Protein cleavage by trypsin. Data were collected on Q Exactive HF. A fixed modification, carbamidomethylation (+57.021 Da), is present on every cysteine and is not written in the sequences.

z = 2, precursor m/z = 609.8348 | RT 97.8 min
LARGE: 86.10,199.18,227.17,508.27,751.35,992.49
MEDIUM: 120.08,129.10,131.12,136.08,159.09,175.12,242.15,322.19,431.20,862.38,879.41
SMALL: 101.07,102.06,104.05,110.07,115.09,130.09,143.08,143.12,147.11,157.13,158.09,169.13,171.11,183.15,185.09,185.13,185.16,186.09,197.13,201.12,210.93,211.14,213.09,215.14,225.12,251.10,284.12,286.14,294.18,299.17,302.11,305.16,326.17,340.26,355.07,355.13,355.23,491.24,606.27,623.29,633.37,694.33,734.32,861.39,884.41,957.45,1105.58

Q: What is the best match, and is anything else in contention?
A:
1. IILQGADWFR: almost certain

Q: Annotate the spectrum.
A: 86.10 [L/I immonium]; 199.18 [a2]; 751.35 [y6]; 227.17 [b2]; 992.49 [y8]; 508.27 [y3]; 879.41 [y7]; 175.12 [y1]; 862.38 [y7-NH3]; 120.08 [F immonium]; 242.15 [int(LQ)]; 159.09 [W immonium]; 322.19 [y2]; 431.20 [y7-H2O++]; 101.07 [Q immonium]; 623.29 [y4]; 694.33 [y5]; 861.39 [y7-H2O]; 305.16 [y2-NH3]; 299.17 [int(LQG)]; 491.24 [y3-NH3]; 1105.58 [y9]; 158.09 [y1-NH3]; 186.09 [int(QG)]; 340.26 [b3]; 302.11 [int(DW)]; 606.27 [y4-NH3]; 355.23 [int(ILQ)]; 734.32 [y6-NH3]

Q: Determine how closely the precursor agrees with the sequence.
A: Calculated m/z: 609.8351; error: -0.5 ppm.

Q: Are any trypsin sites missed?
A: No missed cleavages.